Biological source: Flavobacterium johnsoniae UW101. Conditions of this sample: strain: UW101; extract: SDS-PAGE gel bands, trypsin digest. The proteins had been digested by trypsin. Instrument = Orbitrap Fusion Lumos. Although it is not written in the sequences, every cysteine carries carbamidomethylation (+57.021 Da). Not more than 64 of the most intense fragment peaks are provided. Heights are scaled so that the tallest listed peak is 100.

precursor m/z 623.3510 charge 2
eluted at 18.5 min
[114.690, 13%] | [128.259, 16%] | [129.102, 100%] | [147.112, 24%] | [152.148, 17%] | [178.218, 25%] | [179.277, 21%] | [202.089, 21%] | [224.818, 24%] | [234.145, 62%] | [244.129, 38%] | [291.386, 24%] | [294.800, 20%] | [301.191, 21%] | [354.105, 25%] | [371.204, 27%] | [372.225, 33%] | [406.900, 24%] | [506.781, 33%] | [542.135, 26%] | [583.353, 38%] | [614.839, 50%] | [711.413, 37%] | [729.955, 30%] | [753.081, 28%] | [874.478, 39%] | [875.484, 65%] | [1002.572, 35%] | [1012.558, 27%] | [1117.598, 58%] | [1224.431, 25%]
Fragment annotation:
  129.102 y1-H2O
  234.145 y2
  1117.598 y9
  614.839 precursor-NH3++
  874.478 y7
  244.129 b2
  583.353 y5
  711.413 y6
  1002.572 y8
  372.225 b3
  506.781 b8++
  1012.558 b8
  371.204 y3
  147.112 y1
Leading candidate: KDKYQVLHSK
Reliability: 99%
Lower-ranked matches: n/a
Calculated monoisotopic mass: 1244.6877 Da
Precursor mass error: -0.2 ppm
Share of listed intensity explained: 58%
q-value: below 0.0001
Protein match: Uncharacterized protein (Fjoh_2059, A5FI83)
Protein positions: 2409-2418
Taxon: Flavobacterium johnsoniae
Residues whose order the peaks leave open: V6-L7